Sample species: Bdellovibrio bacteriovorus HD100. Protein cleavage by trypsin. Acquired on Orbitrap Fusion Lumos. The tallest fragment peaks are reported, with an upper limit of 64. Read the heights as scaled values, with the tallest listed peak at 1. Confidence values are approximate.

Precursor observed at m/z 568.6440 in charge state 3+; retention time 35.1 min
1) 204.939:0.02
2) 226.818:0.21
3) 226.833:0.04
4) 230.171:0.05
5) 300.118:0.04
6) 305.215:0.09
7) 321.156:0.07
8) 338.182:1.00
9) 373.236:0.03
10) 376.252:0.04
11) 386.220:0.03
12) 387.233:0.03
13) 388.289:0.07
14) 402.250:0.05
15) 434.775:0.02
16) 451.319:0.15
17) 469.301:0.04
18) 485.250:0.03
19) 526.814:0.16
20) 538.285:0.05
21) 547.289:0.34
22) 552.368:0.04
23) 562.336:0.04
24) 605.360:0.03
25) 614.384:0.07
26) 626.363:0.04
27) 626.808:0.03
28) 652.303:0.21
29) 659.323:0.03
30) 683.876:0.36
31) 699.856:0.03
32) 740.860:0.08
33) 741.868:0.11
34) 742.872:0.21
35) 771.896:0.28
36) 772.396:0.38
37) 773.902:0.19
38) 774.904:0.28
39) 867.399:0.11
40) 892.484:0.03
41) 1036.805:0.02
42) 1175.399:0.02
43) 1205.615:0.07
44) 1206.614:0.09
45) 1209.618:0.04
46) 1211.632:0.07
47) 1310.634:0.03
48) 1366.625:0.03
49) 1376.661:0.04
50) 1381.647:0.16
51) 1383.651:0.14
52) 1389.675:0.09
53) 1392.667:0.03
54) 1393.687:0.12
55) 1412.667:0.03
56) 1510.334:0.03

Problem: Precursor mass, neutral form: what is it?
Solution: 1702.910 Da, calculated as (m/z − 1.00728) × 3.

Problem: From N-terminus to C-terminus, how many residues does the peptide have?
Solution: 9 residues.

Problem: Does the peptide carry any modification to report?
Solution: Yes. What should be reported: a TMTpro tag on the N-terminus and a TMTpro tag on K2.

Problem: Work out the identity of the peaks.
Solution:
338.182	y2
652.303	y5
376.252	b1
469.301	b3^2
526.814	b4^2
562.336	b5^2
626.363	b6^2
683.876	b7^2
321.156	y2-NH3
305.215	cleaved tag

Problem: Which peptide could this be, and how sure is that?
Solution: {"(+304.21)-AK(+304.21)EDAQDYR": "98%"}